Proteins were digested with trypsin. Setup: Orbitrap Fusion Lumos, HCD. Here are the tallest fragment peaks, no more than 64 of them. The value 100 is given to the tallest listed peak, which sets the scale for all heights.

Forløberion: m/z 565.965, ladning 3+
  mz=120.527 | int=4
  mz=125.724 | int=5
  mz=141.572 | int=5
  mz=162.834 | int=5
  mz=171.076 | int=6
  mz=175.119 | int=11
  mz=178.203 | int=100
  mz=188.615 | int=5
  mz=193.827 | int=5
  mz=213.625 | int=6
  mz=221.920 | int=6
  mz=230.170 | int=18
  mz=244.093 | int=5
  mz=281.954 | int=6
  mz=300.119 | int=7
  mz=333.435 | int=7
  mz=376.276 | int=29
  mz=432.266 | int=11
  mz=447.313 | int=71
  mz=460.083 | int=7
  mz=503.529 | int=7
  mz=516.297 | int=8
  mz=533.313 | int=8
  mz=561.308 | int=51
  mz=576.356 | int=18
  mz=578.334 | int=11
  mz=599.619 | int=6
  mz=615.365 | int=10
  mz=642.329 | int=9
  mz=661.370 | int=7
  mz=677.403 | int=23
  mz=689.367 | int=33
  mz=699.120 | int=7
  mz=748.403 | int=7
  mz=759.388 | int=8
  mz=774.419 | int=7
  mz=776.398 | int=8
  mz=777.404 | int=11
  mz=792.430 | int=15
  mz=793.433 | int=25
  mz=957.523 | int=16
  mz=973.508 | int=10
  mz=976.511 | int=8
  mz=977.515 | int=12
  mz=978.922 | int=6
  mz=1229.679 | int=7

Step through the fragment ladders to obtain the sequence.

The neutral mass of the precursor (m/z 565.965, 3+) is 1694.873 Da.

y ladder as read from the C-terminus, with water plus a proton (19.018) as the base:
y1 376.276: +357.258 = K(+229.16)
y2 447.313: +71.037 = A
y3 576.356: +129.043 = E
y4 677.403: +101.047 = T
y5 792.430: +115.027 = D
Between the last y ion and the whole peptide (MH+): 903.45 = residues not identified by this step

Take a proton (1.007) as the start and read the b series from the N-terminus:
b2 432.266: +431.259 = maybe A + M, or T + T, after taking off the terminal +229.16; order not shown
b3 561.308: +129.042 = E
b4 689.367: +128.059 = Q
b5 776.398: +87.031 = S

Given the precursor mass, the b ion at 776.398 and the y ion at 792.430 break bonds that are 128.06 apart: Q

The steps fix (431.259 Da)EQSQDTEAK[+229.1629], where a mass stands for residues that they leave open.

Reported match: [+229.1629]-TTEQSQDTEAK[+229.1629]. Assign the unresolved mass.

Gap 431.259 -> [+229.1629]-TT (431.258)
Whole peptide: calculated 1694.873 Da, measured 1694.873.

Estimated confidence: almost certain
Identified fragments:
- cleaved tag, 230.170
- internal-QD, 244.093
- y1, 376.276
- b2, 432.266
- y2, 447.313
- a3, 533.313
- b3, 561.308
- y3, 576.356
- a4, 661.370
- y4, 677.403
- b4, 689.367
- a5, 748.403
- y5-H2O, 774.419
- b5, 776.398
- y5, 792.430